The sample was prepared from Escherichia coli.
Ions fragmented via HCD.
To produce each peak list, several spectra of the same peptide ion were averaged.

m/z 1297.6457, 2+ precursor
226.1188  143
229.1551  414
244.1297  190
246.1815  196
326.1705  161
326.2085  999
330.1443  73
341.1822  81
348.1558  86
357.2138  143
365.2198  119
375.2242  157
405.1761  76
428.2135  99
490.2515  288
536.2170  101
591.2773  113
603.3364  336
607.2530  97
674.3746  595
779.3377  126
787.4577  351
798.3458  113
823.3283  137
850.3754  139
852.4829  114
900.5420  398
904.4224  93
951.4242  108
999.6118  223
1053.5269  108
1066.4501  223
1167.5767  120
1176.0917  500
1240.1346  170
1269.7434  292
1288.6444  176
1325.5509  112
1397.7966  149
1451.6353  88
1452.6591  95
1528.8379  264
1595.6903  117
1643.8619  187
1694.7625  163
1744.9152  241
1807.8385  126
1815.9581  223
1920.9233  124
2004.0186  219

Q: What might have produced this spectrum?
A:
  DKPSYGMATDMQGNVVLLALDEVK (firm)

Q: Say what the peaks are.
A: b2-H2O (226.1188) | y2-NH3 (229.1551) | b2 (244.1297) | y2 (246.1815) | internal PSY-H2O (330.1443) | b3 (341.1822) | internal PSY (348.1558) | y3-H2O (357.2138) | y3 (375.2242) | internal PSYG (405.1761) | b4 (428.2135) | y4 (490.2515) | internal PSYGM (536.2170) | b5 (591.2773) | y5 (603.3364) | internal PSYGMA (607.2530) | y6 (674.3746) | b7 (779.3377) | y7 (787.4577) | b15++ (798.3458) | b8 (850.3754) | y8 (900.5420) | b17++ (904.4224) | b9 (951.4242) | y9 (999.6118) | b10 (1066.4501) | y22-NH3++ (1167.5767) | y22++ (1176.0917) | y23++ (1240.1346) | y12 (1269.7434) | precursor-H2O++ (1288.6444) | b12 (1325.5509) | y13 (1397.7966) | y14 (1528.8379) | b15 (1595.6903) | y15 (1643.8619) | b16 (1694.7625) | y16 (1744.9152) | b17 (1807.8385) | y17 (1815.9581) | b18 (1920.9233) | y19 (2004.0186)

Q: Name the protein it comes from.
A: Periplasmic chaperone PpiD (ppiD, P0ADY1), residues 553 to 576.

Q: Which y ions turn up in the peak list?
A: y2, y3, y4, y5, y6, y7, y8, y9, y12, y13, y14, y15, y16, y17, y19, y22 and y23.

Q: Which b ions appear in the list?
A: b2, b3, b4, b5, b7, b8, b9, b10, b12, b15, b16, b17 and b18.